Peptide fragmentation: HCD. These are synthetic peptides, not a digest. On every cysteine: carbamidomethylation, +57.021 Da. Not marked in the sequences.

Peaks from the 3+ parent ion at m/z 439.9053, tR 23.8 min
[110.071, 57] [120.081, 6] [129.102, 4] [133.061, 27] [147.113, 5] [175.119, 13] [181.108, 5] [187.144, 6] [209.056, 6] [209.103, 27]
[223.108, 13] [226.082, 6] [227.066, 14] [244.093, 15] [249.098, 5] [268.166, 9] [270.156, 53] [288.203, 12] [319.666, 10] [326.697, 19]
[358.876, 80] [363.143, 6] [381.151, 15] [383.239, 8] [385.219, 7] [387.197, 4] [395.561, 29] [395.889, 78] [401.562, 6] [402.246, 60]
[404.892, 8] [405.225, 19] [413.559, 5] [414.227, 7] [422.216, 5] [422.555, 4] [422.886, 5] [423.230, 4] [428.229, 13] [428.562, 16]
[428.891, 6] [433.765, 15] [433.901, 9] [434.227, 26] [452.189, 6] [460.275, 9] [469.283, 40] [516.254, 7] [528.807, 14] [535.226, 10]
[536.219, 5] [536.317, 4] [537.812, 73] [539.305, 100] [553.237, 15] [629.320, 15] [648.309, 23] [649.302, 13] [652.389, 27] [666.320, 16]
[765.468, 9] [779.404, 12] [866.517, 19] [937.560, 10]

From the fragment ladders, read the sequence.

The precursor has m/z 439.9053 and charge 3+, which gives a neutral mass of 1316.694 Da.

y-ion ladder, read starting at the C-terminus, from H2O plus a proton (19.018):
y1 175.119: +156.101 = R
y2 288.203: +113.084 = L/I
y3 402.246: +114.043 = N
y4 539.305: +137.059 = H
y5 652.389: +113.084 = L/I
y6 765.468: +113.079 = L/I
y7 866.517: +101.049 = T
y8 937.560: +71.043 = A
Delta (MH+ - last y): 380.14 = an open gap

b ladder (N-terminus first), start = proton (1.007):
b2 244.093: +243.086 = tentatively D + Q, or E + N, or G + W, order unknown
b3 381.151: +137.058 = H
b4 452.189: +71.038 = A
b5 553.237: +101.048 = T
b6 666.320: +113.083 = L/I
b7 779.404: +113.084 = L/I

These steps get as far as [243.086 Da]HATLLHNLR, leaving the gaps open. I and L are not distinguished.

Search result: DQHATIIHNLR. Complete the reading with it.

The gap of 243.086 is DQ, calculated 243.086.
Peptide mass: 1316.695 Da (calculated).

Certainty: 0.99
Assigned peaks: imm H = 110.071, y1 = 175.119, internal HA-CO = 181.108, internal HA = 209.103, b2-H2O = 226.082, b2-NH3 = 227.066, b2 = 244.093, y4²⁺ = 270.156, y2 = 288.203, y5²⁺ = 326.697, y9³⁺ = 358.876, b3-H2O = 363.143, b3 = 381.151, y6²⁺ = 383.239, y3-NH3 = 385.219, y10³⁺ = 401.562, y3 = 402.246, y7²⁺ = 433.765, precursor-H2O³⁺ = 433.901, precursor-NH3³⁺ = 434.227, b4 = 452.189, y8-H2O²⁺ = 460.275, y8²⁺ = 469.283, y9-H2O²⁺ = 528.807, b5-H2O = 535.226, y9²⁺ = 537.812, y4 = 539.305, b5 = 553.237, b6-H2O = 648.309, y5 = 652.389, b6 = 666.320, y6 = 765.468, b7 = 779.404, y7 = 866.517, y8 = 937.560